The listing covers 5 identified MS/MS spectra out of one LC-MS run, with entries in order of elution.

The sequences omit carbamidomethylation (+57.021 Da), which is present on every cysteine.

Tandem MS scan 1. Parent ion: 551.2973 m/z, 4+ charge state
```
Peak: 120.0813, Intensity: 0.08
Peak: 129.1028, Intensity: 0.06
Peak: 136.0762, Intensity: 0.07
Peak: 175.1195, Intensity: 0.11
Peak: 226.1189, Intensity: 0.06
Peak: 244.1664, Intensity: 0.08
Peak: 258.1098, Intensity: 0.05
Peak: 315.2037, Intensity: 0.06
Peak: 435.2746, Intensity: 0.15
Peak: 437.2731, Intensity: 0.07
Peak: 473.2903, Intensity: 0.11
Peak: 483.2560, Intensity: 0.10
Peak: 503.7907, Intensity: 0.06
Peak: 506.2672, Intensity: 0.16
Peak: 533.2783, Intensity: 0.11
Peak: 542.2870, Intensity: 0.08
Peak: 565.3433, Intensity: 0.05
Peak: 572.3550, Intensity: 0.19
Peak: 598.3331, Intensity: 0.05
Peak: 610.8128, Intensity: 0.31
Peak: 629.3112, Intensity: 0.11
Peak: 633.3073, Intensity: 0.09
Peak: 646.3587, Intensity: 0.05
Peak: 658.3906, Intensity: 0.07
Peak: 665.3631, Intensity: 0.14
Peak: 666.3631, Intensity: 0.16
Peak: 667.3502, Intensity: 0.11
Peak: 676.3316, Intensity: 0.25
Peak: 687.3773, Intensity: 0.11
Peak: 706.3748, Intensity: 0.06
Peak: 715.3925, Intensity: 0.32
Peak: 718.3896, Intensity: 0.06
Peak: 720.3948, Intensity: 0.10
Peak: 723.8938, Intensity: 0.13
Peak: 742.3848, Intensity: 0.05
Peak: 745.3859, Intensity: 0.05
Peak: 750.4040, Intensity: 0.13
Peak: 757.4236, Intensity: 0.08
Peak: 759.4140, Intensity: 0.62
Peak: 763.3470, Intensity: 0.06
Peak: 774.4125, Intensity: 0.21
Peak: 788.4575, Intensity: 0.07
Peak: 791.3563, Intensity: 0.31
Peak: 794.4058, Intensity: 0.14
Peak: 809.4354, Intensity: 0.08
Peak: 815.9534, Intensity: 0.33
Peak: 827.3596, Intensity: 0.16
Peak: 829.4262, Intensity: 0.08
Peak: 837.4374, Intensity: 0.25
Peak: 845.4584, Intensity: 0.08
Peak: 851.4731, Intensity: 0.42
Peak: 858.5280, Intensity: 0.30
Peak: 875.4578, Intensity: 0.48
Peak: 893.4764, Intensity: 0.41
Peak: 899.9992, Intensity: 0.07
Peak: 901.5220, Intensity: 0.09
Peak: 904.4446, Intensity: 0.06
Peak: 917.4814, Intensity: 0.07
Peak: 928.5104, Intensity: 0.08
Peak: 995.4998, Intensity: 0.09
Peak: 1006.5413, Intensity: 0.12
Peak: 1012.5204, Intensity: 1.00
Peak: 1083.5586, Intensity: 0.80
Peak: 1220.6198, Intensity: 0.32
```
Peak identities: 175.1195 y1, 473.2903 y4, 572.3550 y5, 687.3773 y6, 774.4125 y7, 875.4578 y8, 1012.5204 y9, 1083.5586 y10, 542.2870 y10²⁺, 1220.6198 y11, 610.8128 y11²⁺, 667.3502 y12²⁺, 723.8938 y13²⁺, 759.4140 y14²⁺, 815.9534 y15²⁺, 851.4731 y16²⁺, 899.9992 y17²⁺, 928.5104 y18²⁺, 995.4998 y9-NH3, 533.2783 y10-H2O²⁺, 715.3925 y13-NH3²⁺, 750.4040 y14-H2O²⁺, 258.1098 b3-H2O, 226.1189 AGP internal, 435.2746 ALLH internal
Proposed peptide: SSTAGPALALLHAHTSDVNALR (99%)

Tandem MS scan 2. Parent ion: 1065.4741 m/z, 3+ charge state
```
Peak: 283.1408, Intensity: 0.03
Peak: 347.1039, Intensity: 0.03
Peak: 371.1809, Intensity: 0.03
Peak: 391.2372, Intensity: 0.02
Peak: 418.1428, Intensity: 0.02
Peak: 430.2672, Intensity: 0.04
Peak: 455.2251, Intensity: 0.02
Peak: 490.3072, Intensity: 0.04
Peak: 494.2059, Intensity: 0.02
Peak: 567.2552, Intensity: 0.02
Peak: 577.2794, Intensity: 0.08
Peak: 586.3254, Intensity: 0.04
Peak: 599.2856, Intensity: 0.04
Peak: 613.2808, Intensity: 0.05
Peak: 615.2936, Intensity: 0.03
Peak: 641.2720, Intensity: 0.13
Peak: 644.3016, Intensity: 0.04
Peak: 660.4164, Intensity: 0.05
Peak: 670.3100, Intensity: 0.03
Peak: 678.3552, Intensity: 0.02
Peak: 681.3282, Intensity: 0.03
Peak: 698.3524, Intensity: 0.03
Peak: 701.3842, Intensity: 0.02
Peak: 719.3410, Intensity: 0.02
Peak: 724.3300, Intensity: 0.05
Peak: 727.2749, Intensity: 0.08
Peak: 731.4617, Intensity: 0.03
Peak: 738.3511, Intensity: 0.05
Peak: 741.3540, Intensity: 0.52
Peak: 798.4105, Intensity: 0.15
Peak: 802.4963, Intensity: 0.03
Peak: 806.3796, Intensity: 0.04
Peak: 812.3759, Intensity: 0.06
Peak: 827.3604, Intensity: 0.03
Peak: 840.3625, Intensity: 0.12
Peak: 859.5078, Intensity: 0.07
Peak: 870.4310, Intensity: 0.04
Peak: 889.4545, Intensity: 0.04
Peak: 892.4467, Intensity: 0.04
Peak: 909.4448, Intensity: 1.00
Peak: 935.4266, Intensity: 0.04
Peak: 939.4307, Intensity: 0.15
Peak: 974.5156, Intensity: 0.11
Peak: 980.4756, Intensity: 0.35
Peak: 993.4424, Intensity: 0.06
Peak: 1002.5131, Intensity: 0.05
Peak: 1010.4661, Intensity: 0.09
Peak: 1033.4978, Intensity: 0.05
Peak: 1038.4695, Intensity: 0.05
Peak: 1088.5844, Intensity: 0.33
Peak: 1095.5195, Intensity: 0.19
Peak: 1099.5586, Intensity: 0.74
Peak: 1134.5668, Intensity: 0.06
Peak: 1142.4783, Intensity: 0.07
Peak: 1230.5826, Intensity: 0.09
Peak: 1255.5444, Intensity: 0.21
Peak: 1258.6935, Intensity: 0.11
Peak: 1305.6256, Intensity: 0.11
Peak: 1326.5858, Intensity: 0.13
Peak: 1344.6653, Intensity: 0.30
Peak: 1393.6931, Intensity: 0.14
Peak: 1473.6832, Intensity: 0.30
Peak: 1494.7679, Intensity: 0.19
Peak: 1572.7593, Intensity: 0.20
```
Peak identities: 644.3016 y5, 741.3540 y6, 371.1809 y6²⁺, 812.3759 y7, 909.4448 y8, 455.2251 y8²⁺, 980.4756 y9, 1095.5195 y10, 1255.5444 y11, 1326.5858 y12, 494.2059 b5, 641.2720 b6, 724.3300 y6-NH3, 577.2794 b6-CH4SO, 613.2808 a6, 347.1039 ACD internal, 418.1428 AACD internal, 727.2749 PENCPE internal
Proposed peptide: GFAM[Oxidation]AFPENCPELVAFAACDAPAPPQEDR (90%)

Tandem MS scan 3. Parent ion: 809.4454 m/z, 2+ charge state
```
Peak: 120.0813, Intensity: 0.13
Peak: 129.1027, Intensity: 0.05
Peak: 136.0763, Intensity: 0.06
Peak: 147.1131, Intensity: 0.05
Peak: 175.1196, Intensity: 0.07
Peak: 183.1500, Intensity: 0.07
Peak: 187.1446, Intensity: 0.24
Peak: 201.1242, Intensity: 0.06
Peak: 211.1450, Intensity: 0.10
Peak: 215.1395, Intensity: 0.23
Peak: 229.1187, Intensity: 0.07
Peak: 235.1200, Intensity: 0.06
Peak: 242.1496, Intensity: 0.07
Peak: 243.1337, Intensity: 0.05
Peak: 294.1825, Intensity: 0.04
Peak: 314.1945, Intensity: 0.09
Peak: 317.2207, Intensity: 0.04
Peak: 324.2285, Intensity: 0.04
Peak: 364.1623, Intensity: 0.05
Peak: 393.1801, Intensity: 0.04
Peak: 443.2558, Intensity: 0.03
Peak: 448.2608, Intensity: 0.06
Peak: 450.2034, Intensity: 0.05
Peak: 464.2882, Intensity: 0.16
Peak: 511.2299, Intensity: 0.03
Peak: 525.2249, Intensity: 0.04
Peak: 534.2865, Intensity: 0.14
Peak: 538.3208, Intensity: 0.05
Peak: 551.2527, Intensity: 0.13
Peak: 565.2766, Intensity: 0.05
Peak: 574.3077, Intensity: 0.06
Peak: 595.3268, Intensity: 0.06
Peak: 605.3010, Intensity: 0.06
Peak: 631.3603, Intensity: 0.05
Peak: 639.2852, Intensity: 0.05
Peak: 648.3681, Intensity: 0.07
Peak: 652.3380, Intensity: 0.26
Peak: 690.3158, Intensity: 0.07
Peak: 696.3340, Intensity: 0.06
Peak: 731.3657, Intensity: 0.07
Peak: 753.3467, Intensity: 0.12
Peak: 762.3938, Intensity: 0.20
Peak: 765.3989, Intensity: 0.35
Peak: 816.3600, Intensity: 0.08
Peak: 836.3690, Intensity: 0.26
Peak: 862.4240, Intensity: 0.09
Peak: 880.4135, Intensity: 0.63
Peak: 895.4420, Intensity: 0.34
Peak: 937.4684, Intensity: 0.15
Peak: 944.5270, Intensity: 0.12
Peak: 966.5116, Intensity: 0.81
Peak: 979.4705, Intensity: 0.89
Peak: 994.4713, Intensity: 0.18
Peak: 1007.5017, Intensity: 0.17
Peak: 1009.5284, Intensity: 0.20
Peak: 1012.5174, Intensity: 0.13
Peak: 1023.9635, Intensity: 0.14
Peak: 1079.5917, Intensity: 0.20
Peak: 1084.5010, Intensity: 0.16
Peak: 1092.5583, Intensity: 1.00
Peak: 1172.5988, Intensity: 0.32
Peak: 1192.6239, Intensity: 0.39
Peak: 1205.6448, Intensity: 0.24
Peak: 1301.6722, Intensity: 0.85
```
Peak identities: 147.1131 y1, 450.2034 y4, 551.2527 y5, 880.4135 y8, 979.4705 y9, 1092.5583 y10, 1205.6448 y11, 215.1395 b2, 129.1027 y1-H2O, 187.1446 a2, 324.2285 PLL internal, 538.3208 PLLVD internal
Proposed peptide: TLTPLLVDITTMGDK (98%)

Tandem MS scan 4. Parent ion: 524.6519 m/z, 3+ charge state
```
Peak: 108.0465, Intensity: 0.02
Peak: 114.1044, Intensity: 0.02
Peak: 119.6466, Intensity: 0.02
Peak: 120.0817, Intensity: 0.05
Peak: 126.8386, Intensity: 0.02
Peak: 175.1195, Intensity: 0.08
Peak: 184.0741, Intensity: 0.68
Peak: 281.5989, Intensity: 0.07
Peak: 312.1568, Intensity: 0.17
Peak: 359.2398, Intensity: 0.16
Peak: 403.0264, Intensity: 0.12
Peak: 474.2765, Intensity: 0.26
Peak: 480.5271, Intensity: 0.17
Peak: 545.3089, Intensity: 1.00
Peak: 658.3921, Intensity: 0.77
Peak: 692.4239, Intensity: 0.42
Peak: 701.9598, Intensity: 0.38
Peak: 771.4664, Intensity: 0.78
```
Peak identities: 175.1195 y1, 359.2398 y3, 474.2765 y4, 545.3089 y5, 658.3921 y6, 771.4664 y7
Proposed peptide: ITSLSISVLLADAIR (90%)

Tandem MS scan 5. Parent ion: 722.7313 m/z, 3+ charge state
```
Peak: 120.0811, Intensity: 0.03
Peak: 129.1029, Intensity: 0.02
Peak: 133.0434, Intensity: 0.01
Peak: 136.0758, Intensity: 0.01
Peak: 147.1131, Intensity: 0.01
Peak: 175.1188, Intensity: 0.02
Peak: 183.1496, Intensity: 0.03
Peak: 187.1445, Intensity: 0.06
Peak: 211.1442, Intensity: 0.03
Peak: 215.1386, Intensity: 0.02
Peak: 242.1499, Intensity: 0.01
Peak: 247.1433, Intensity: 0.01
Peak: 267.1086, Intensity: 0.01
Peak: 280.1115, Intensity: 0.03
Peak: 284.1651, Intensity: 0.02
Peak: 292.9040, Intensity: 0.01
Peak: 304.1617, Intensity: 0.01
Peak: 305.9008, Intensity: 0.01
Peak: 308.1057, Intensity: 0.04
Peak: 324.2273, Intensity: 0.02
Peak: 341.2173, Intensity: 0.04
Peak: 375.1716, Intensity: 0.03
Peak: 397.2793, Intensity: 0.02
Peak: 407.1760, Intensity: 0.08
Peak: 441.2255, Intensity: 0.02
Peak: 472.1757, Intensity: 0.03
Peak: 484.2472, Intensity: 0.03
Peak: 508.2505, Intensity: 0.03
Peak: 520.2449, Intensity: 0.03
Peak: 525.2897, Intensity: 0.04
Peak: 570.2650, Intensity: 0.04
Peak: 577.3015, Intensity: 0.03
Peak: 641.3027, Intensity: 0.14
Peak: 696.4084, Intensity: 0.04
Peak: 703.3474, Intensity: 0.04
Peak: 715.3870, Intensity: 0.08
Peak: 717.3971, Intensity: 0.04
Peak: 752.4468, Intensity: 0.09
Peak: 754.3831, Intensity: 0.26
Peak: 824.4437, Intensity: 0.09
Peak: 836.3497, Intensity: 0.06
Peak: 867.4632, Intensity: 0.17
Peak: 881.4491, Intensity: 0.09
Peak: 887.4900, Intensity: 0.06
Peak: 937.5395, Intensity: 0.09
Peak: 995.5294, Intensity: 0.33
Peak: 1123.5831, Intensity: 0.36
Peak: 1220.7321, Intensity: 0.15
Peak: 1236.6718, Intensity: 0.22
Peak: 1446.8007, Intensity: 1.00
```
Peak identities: 175.1188 y1, 304.1617 y2, 441.2255 y3, 570.2650 y4, 641.3027 y5, 754.3831 y6, 867.4632 y7, 995.5294 y8, 1123.5831 y9, 1236.6718 y10, 1446.8007 y12, 215.1386 b2, 375.1716 b3, 715.3870 y12-NH3²⁺, 887.4900 y15-H2O²⁺, 187.1445 a2, 183.1496 PL-CO internal, 211.1442 PL internal, 242.1499 LQ internal, 247.1433 FV internal, 267.1086 EH internal, 280.1115 CF-CO internal, 308.1057 CF internal, 324.2273 PLL internal, 407.1760 CFV internal, 120.0811 imm F, 133.0434 imm C(cam)
Proposed peptide: TLCFVVPLLQQLLAEHER (99%)

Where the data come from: The study's record names Homo sapiens and Toxoplasma gondii RH. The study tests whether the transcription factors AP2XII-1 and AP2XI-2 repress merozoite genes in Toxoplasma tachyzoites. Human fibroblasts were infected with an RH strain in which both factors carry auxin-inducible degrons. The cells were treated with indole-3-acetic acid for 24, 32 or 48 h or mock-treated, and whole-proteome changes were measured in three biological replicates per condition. Experimental condition: strain: RH AP2XII-1 mAID / AP2XI-2 mAID; material: infected human foreskin fibroblast cells; genotype: AP2XII-1 and AP2XI-2 conditional double knockdown (auxin-inducible degron); treatment: indole-3-acetic acid (AP2 depletion); time: 48 h; medium: DMEM with 10% fetal bovine serum. Digestion enzyme: trypsin. Source instrument: Q Exactive HF.